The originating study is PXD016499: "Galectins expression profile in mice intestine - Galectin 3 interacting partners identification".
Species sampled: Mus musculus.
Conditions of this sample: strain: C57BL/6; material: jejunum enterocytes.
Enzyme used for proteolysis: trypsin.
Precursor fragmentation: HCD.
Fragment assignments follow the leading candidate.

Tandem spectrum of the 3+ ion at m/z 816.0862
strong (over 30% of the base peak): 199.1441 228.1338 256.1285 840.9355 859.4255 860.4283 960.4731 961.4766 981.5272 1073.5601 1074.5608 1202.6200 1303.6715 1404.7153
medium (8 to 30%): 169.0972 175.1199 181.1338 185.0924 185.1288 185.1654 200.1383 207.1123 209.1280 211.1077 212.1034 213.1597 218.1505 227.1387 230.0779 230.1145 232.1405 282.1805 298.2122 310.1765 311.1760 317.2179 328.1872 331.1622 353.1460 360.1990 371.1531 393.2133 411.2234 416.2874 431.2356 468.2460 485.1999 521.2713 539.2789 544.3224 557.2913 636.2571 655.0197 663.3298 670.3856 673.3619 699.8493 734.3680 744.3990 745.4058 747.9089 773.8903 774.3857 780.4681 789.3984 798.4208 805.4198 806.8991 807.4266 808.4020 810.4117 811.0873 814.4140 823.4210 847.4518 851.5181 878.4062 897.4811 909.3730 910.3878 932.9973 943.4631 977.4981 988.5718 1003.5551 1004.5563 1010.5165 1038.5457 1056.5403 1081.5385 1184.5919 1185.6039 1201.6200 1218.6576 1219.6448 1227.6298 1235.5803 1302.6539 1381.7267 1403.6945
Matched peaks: y2-H2O 200.14; y2 218.15; a2 228.13; b2 256.13; internal-PAI 282.18; internal-VVV 298.21; y3 317.22; b3-H2O 353.15; b3 371.15; y4 416.29; internal-PAIAD 468.25; b4 485.20; b6-NH3 636.26; y13++ 747.91; y7 780.47; y14++ 805.42; precursor-NH3+++ 810.41; y15++ 840.94; y8 851.52; y16++ 897.48; y17++ 933.00; y18++ 981.53; y9 988.57; y19++ 1038.55; y11-NH3 1201.62; y11 1218.66; y12 1381.73
Candidate sequences:
1. (+27.99)-NIDNPAIADIYTEHAHQVVVAK (confidence 0.55)